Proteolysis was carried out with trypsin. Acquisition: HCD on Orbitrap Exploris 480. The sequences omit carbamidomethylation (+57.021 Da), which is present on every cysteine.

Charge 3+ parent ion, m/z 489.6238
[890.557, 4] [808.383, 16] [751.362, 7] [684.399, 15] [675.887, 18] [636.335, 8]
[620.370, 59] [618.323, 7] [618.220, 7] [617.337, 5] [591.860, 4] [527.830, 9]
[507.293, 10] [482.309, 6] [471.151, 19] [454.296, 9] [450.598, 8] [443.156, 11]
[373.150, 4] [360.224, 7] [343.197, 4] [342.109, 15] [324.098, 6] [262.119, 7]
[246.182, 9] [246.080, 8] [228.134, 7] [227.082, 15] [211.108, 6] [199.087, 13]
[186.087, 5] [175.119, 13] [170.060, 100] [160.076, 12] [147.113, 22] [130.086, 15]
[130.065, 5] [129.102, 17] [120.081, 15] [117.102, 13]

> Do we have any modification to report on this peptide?
No, none.

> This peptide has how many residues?
13 residues long.

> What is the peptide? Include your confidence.
VQGQFGVIRPPLR
Reliability: confident
Competing matches: nothing close

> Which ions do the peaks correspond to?
120.081 = immonium F; 175.119 = y1; 211.108 = b2-NH3; 228.134 = b2; 454.296 = y8²⁺; 482.309 = y4; 527.830 = y9²⁺; 591.860 = y10²⁺; 620.370 = y11²⁺; 675.887 = y12-NH3²⁺; 684.399 = y12²⁺; 890.557 = y8-NH3

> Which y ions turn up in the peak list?
y1, y4, y8, y9, y10, y11 and y12.

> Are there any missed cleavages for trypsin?
Missed sites: 0.